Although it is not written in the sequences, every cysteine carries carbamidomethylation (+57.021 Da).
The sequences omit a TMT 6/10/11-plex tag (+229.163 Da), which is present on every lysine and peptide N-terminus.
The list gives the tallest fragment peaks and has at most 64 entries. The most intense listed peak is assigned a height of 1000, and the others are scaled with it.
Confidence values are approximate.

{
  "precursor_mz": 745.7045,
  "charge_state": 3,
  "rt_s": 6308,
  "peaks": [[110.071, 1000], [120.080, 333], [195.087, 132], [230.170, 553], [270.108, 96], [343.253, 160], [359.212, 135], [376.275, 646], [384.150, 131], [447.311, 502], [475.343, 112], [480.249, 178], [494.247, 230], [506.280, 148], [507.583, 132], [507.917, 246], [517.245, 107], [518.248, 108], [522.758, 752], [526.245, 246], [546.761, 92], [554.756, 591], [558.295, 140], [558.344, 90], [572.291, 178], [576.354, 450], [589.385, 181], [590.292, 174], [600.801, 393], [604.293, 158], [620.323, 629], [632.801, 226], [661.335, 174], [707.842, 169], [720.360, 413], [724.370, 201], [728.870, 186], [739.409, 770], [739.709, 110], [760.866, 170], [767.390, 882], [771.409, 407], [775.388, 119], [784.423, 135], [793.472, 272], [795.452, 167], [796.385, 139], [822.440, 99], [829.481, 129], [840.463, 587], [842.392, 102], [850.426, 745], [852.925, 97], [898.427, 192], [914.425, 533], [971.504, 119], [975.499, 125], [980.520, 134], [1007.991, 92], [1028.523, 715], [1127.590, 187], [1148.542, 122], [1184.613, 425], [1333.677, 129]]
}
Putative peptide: EFNFM[+15.9949]HGVGMTYEAK (confidence 99%)
Calculated mass: 2234.0906 Da
Explained intensity: 62%
Cleavages seen: 14 of 14
Measured neutral mass: 2234.092 Da
Ions assigned:
immonium H: 110.071
immonium F: 120.080
internal HG: 195.087
cleaved tag: 230.170
b1: 359.212
y1: 376.275
y2: 447.311
b2: 506.280
b6-H2O++: 517.245
b6++: 526.245
b7++: 554.756
y3-H2O: 558.344
y3: 576.354
b8++: 604.293
b3: 620.323
b9++: 632.801
y10++: 661.335
prec-CH4SO+++: 724.370
y4: 739.409
b4: 767.390
y5: 840.463
b5-CH4SO: 850.426
b5: 914.425
y6: 971.504
y7: 1028.523
y8: 1127.590
y9: 1184.613

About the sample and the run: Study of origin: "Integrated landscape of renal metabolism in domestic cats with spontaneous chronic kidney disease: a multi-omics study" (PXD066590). The origin of the sample is Felis catus. Sample details: material: kidney medulla. Protein digestion was performed with trypsin. Which instrument? Orbitrap Fusion Lumos.